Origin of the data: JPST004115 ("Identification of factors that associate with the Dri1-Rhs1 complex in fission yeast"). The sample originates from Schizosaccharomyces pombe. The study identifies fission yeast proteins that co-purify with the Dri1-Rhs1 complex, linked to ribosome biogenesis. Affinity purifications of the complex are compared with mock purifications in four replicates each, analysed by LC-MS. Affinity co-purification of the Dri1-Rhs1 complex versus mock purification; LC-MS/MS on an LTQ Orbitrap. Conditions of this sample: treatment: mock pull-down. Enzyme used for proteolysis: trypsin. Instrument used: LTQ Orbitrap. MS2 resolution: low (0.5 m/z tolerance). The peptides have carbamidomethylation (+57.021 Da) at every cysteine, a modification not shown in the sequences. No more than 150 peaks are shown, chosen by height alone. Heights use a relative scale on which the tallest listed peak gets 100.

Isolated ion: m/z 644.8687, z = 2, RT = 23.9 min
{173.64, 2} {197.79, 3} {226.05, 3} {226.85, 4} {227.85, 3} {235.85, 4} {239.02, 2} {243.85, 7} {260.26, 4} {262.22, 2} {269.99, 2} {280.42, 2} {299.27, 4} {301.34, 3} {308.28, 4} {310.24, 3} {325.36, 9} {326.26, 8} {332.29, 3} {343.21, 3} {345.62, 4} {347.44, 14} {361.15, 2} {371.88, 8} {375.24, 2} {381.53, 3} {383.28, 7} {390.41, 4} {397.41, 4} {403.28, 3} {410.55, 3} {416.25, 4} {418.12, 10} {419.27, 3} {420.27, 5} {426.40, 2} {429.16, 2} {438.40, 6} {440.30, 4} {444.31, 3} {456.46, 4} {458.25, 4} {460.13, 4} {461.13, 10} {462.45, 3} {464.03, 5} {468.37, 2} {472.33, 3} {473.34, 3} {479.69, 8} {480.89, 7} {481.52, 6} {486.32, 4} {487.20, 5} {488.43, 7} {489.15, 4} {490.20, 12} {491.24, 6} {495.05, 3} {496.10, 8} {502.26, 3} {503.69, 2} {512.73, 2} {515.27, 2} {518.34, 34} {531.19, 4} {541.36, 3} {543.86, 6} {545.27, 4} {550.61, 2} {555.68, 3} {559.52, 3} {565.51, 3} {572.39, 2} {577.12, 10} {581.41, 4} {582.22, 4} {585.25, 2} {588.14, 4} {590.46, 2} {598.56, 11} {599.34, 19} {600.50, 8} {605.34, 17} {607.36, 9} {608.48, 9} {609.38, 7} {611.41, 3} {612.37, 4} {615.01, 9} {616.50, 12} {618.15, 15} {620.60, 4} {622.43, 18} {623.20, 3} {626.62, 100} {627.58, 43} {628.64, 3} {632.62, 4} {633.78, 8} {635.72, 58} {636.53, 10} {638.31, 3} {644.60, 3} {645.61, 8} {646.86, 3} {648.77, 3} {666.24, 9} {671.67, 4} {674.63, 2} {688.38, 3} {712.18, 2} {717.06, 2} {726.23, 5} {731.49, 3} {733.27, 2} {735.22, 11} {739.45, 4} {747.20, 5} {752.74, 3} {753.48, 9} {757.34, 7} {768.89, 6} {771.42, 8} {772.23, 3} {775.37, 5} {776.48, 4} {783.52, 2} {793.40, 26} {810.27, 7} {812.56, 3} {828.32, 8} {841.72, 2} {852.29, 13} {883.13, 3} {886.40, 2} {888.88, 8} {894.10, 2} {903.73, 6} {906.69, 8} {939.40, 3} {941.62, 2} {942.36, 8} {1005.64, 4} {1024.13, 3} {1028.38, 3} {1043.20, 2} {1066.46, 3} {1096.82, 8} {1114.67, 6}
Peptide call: AIVVLSTSGNTAR
Chance of being right: 0.99
PTMs: none; Elemental formula: C54H97N17O19; Monoisotopic mass: 1287.7147 Da; Precursor mass error: +6.3 ppm; Share of listed intensity explained: 19%; Bonds covered: 7 of 12; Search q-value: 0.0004; Residues whose order the peaks leave open: A1-V3, S6-T7, N10-A12
Peak assignments:
b4 383.28
y4 461.13
a5 468.37
y5 518.34
y6 605.34
precursor-H2O++ 635.72
y7-H2O 688.38
b8-H2O 753.48
b8 771.42
b8 isotope 772.23
y8-H2O 775.37
y8 793.40
y10 1005.64
b12 1114.67